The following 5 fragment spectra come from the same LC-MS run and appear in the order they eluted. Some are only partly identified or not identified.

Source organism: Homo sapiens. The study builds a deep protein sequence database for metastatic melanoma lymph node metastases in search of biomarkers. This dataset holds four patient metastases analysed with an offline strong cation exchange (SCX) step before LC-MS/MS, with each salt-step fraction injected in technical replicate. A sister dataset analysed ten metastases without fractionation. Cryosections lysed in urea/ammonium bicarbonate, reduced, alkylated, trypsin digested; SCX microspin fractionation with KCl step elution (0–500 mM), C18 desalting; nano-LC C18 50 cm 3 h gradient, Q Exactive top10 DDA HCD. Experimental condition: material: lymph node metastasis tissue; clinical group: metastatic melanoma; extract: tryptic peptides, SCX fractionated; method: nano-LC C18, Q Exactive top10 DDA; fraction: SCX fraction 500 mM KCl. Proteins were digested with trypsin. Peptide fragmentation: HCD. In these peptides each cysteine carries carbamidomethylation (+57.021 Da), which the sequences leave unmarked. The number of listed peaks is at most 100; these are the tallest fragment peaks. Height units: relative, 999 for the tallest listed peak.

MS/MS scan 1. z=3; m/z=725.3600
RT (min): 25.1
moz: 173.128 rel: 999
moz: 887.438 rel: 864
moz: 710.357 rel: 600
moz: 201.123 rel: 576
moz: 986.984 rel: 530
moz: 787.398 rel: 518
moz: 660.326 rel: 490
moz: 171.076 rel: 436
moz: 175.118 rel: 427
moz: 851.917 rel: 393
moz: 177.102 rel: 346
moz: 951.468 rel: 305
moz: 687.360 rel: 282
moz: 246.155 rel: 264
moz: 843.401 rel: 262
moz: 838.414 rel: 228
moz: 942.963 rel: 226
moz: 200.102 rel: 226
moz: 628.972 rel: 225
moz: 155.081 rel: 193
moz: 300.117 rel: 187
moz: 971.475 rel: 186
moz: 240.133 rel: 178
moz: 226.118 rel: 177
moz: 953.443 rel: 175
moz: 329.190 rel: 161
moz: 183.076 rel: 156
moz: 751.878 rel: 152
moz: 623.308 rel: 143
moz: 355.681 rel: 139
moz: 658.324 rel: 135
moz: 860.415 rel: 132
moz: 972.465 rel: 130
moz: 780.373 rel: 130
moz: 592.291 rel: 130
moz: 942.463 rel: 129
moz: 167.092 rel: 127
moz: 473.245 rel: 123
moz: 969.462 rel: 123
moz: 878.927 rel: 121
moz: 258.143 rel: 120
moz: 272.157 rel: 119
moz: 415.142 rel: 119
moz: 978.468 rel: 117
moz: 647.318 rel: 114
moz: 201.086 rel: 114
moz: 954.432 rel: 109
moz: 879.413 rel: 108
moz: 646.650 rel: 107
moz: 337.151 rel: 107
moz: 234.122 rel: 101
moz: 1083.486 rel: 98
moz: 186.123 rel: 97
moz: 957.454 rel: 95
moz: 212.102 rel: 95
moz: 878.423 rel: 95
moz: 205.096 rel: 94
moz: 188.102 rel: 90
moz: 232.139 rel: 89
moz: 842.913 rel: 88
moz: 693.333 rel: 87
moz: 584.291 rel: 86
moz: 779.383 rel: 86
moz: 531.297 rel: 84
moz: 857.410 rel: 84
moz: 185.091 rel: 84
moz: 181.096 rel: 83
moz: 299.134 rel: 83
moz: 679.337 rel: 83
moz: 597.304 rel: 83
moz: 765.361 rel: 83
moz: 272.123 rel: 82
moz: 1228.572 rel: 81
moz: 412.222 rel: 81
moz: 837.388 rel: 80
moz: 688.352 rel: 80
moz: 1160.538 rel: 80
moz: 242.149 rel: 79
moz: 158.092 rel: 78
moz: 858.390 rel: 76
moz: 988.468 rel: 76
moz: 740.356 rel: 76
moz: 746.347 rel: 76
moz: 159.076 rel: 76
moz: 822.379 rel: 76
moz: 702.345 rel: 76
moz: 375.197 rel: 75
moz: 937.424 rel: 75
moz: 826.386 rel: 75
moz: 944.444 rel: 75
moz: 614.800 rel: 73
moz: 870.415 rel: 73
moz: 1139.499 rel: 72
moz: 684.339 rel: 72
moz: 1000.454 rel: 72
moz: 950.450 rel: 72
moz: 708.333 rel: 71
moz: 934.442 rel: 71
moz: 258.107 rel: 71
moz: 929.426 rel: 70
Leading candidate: SLAQAEAEKQKEEAEREAR picked at isotope +1 90%
Source protein: Plectin (PLEC, Q15149); Protein positions: 1793-1811; Precursor neutral mass: 2173.058 Da (M+1 peak)
Fragment matches:
m/z 173.128: a2
m/z 887.438: y15(2+)
m/z 201.123: b2
m/z 986.984: y17(2+)
m/z 787.398: y13(2+)
m/z 175.118: y1
m/z 851.917: y14(2+)
m/z 951.468: y16(2+)
m/z 687.360: y11(2+)
m/z 246.155: y2
m/z 942.963: y16-H2O(2+)+i
m/z 200.102: int AQ
m/z 240.133: int EK-H2O
m/z 183.076: int AE-H2O
m/z 751.878: y12(2+)
m/z 623.308: y10(2+)
m/z 658.324: y17(3+)
m/z 860.415: y7
m/z 942.463: y16-H2O(2+)
m/z 878.927: y15-NH3(2+)
m/z 258.143: int EK
m/z 272.157: b3
m/z 978.468: y17-NH3(2+)
m/z 201.086: int AE
m/z 878.423: y15-H2O(2+)
m/z 188.102: y3(2+)
m/z 842.913: y14-H2O(2+)
m/z 531.297: y4
m/z 272.123: int AEA
m/z 158.092: y1-NH3
m/z 375.197: y3
m/z 614.800: y10-NH3(2+)

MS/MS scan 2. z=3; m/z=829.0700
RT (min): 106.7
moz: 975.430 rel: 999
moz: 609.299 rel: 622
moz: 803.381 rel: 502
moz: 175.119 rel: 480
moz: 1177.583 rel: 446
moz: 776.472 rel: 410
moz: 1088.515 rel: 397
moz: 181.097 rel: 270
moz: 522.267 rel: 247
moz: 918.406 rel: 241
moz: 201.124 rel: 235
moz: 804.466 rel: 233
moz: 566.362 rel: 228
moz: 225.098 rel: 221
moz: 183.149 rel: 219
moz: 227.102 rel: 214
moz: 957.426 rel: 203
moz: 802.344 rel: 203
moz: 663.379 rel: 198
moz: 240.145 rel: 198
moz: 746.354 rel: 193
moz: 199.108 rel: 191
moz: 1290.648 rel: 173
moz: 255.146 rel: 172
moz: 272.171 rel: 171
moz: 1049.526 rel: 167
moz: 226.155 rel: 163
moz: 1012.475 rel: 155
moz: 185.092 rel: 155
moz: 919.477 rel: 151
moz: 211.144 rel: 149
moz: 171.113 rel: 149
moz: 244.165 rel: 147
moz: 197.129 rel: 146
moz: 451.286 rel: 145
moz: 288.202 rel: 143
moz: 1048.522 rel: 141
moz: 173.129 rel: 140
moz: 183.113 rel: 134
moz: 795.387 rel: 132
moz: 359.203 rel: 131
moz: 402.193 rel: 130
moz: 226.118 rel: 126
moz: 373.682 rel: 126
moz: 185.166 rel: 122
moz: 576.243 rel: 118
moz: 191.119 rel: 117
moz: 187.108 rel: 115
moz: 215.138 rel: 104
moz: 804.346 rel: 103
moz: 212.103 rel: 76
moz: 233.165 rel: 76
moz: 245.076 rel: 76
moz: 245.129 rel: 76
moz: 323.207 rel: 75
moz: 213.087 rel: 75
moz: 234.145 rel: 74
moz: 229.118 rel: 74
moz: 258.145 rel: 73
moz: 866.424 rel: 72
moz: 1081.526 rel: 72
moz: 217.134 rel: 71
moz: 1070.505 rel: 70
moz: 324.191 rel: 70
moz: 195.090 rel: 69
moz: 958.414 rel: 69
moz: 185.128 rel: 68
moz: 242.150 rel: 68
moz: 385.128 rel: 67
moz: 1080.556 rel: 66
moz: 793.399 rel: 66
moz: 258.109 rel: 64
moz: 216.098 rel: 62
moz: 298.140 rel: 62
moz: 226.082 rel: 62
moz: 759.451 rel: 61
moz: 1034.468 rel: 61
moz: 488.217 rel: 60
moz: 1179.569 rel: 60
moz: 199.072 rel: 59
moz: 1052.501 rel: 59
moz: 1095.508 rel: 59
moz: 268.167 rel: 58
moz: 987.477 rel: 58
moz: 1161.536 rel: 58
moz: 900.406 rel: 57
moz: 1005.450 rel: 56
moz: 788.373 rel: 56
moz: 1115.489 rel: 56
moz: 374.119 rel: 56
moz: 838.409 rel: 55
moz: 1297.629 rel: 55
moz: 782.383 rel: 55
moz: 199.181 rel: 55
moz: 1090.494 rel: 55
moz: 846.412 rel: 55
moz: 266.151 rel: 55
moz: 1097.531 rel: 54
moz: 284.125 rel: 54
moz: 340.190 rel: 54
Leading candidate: (ac)-QVLGQMVIDEELLGDGHSYSPR 90%
Source protein: Proteasome subunit beta type-4 (PSMB4, P28070); Protein positions: 110-131; Precursor neutral mass: 2484.188 Da
Fragment matches:
m/z 975.430: y9
m/z 609.299: y5
m/z 803.381: y7
m/z 175.119: y1
m/z 1088.515: y10
m/z 522.267: y4
m/z 918.406: y8
m/z 957.426: y9-H2O
m/z 746.354: y6
m/z 255.146: y2-NH3
m/z 272.171: y2
m/z 359.203: y3
m/z 402.193: y7(2+)
m/z 373.682: y6(2+)
m/z 1070.505: y10-H2O
m/z 958.414: y9-NH3
m/z 242.150: a2
m/z 488.217: y9(2+)
m/z 900.406: y8-H2O
m/z 374.119: int DEE

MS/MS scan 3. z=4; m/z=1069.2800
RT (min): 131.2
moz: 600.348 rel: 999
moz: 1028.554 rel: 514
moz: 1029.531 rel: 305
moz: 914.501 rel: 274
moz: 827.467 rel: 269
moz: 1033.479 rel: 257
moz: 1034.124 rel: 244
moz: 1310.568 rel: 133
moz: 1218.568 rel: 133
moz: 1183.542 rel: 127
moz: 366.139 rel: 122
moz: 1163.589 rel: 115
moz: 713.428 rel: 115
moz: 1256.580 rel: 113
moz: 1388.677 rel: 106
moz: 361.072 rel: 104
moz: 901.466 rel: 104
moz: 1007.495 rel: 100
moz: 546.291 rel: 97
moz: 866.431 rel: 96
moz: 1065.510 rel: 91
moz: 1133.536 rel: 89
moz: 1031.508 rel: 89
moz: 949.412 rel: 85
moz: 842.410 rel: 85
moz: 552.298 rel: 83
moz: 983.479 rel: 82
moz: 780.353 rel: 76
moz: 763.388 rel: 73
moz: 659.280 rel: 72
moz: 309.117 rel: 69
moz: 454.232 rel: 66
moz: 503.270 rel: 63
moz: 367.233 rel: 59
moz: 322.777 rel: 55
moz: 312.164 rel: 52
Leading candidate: (ac)-QVKDNENVVNEYSSELEKHQLYIDETVNSNIPTNLR 60% or something else 40%
Precursor neutral mass: 4273.091 Da
Fragment matches:
m/z 600.348: y5
m/z 1028.554: y9
m/z 914.501: y8
m/z 827.467: y7
m/z 713.428: y6
m/z 866.431: y15-NH3(2+)
m/z 1065.510: b18-H2O(2+)
m/z 1031.508: y26(3+)

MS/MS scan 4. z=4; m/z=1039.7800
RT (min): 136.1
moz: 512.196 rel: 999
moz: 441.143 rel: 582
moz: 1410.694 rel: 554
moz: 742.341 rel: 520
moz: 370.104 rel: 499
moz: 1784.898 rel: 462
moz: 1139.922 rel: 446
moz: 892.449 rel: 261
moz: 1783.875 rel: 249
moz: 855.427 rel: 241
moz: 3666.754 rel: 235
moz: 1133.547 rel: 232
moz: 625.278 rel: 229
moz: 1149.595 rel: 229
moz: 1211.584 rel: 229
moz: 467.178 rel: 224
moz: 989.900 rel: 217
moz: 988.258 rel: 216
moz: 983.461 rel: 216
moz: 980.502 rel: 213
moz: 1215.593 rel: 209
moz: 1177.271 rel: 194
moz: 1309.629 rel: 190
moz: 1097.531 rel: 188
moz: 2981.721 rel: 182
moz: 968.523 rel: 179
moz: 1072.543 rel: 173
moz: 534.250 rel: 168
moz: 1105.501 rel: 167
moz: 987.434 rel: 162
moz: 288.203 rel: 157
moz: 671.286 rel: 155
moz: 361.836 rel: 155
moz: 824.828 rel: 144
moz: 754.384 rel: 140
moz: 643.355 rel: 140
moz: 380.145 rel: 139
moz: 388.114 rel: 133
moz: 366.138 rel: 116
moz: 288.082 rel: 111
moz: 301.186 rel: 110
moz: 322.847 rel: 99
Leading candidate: (ac)-QIDDILSVASVRPAVLQVECHPYLAQNELIAHCQAR 90%
Source protein: Aldo-keto reductase family 1 member A1 (AKR1A1, P14550); Protein positions: 168-203; Precursor neutral mass: 4155.091 Da
Fragment matches:
m/z 1410.694: y12
m/z 742.341: y6
m/z 892.449: y15(2+)
m/z 1783.875: y15
m/z 855.427: y7
m/z 1211.584: y10
m/z 980.502: b9-NH3
m/z 1177.271: y31(3+)
m/z 1097.531: y9
m/z 968.523: y8
m/z 534.250: y4
m/z 1105.501: y18(2+)

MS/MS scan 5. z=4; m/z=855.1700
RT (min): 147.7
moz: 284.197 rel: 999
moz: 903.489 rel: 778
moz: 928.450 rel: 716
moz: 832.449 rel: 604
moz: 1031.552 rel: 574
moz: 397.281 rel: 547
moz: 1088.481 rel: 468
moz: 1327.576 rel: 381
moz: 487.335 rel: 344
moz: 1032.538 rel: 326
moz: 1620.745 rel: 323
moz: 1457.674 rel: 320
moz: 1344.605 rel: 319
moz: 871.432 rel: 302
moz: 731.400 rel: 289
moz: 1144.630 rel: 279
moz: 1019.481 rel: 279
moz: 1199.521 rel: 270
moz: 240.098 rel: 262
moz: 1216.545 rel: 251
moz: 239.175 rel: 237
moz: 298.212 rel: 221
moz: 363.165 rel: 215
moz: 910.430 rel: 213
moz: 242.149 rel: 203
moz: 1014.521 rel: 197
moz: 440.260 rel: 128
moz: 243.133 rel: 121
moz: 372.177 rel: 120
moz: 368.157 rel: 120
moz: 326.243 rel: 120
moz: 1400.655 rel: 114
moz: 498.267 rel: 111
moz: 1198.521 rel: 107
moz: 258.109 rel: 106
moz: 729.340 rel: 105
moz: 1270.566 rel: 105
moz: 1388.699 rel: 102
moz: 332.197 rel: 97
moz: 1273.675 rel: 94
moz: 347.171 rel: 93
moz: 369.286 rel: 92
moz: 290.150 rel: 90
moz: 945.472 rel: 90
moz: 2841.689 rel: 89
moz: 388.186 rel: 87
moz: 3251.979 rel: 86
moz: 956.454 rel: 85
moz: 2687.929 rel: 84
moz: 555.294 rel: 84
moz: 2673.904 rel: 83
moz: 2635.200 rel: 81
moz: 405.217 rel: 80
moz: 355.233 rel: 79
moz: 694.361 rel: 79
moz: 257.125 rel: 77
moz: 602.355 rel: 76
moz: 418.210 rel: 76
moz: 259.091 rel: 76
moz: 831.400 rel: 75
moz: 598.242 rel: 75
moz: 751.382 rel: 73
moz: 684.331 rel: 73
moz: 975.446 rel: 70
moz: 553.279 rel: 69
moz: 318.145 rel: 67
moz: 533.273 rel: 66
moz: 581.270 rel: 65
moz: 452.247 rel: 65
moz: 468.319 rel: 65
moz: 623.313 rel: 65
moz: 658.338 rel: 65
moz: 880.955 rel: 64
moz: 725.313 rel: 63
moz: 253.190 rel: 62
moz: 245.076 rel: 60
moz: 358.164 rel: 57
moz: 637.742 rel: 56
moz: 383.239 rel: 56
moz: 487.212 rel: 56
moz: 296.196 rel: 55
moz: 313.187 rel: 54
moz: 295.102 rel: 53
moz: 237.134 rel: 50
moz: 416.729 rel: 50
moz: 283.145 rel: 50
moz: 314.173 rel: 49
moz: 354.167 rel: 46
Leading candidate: ALEQQVEEMKTQLEELEDELQATEDAKLR picked at isotope +1 35% or ALEQQ(deam)VEEMKTQLEELEDELQATEDAKLR 20% or ALEQQVEEMKTQ(deam)LEELEDELQATEDAKLR 15% or ALEQ(deam)QVEEMKTQLEELEDELQATEDAKLR 15%
Source protein: Myosin-9 (MYH9, P35579); Protein positions: 1529-1557; Precursor neutral mass: 3416.651 Da (M+1 peak)
Fragment matches (first sequence):
m/z 903.489: y8
m/z 832.449: y7
m/z 1031.552: y9
m/z 487.335: y4
m/z 871.432: y15-H2O(2+)
m/z 731.400: y6
m/z 1144.630: y10
m/z 1014.521: y9-NH3
m/z 372.177: int LEE
m/z 1388.699: y12
m/z 1273.675: y11
m/z 602.355: y5
m/z 452.247: y8(2+)
m/z 313.187: int LQA
m/z 416.729: y7(2+)
m/z 314.173: b3
m/z 354.167: int LEE-H2O